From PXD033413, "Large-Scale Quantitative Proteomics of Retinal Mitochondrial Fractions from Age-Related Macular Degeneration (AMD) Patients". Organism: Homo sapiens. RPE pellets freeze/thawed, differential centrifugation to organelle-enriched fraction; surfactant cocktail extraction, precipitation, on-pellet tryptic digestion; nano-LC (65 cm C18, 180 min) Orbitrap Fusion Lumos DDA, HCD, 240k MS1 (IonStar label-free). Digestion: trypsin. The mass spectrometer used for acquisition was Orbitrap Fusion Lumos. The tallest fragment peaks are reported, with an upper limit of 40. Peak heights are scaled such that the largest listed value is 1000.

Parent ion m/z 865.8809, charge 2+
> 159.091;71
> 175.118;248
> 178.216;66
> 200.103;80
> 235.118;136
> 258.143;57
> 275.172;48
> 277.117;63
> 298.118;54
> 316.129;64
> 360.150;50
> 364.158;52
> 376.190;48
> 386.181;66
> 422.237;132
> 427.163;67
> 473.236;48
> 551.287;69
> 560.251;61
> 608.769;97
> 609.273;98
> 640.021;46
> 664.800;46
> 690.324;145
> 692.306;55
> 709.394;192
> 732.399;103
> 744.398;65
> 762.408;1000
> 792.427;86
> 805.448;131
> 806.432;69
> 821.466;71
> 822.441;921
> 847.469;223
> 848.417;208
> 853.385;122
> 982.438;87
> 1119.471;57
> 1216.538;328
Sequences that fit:
- AQWEPHEYPASMER | confident
PTMs: none | Precursor mass error: -2.7 ppm | Explained intensity: 27% | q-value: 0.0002 | From protein: WD repeat-containing protein 81 (WDR81, Q562E7) | Residues: 469-482 | Organism: Homo sapiens | Precursor neutral mass: 1729.747 Da | Order not shown by the fragments: A1-Q2, P9-E13
Peak annotations: Imm-W at 159.09 | y1 at 175.12 | b2 at 200.10 | int. EPH at 364.16 | b3 at 386.18 | y9 2+ at 560.25 | y10 2+ at 608.77 | y10 2+ M+1 at 609.27 | y6 at 690.32 | y7 at 853.39 | y8 at 982.44 | y9 at 1119.47 | y10 at 1216.54